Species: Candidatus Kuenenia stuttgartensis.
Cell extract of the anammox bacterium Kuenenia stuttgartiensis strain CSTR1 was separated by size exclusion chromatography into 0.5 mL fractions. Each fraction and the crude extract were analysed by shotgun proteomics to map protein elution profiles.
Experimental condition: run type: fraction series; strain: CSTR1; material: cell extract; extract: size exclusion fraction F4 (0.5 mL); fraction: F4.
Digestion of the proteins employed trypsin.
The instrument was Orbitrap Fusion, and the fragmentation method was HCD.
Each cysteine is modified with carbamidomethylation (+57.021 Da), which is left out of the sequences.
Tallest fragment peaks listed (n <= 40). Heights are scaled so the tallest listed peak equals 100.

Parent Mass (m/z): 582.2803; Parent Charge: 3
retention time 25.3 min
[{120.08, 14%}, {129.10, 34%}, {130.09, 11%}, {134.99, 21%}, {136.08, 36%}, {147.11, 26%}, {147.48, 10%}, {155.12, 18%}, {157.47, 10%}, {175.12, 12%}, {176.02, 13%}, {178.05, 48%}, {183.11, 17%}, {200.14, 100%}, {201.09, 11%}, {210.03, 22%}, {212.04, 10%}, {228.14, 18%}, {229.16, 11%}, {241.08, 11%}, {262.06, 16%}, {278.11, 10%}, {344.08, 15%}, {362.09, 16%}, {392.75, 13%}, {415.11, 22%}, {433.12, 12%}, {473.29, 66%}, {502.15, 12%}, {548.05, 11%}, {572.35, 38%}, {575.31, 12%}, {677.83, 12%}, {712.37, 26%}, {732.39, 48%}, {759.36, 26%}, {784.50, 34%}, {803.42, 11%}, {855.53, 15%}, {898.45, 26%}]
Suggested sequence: NIYNNDLWHDEALK [0.90]
Calculated monoisotopic mass: 1743.8216 Da | From protein: Agmatinase (KsCSTR_29600, Q1Q5Q5) | Location: 207-220
Fragment assignments: [(147.11, "y1"), (575.31, "y5"), (712.37, "y6"), (898.45, "y7"), (677.83, "y11++"), (759.36, "y12++"), (228.14, "b2"), (129.10, "y1-H2O"), (130.09, "y1-NH3"), (200.14, "a2"), (136.08, "imm(Y)")]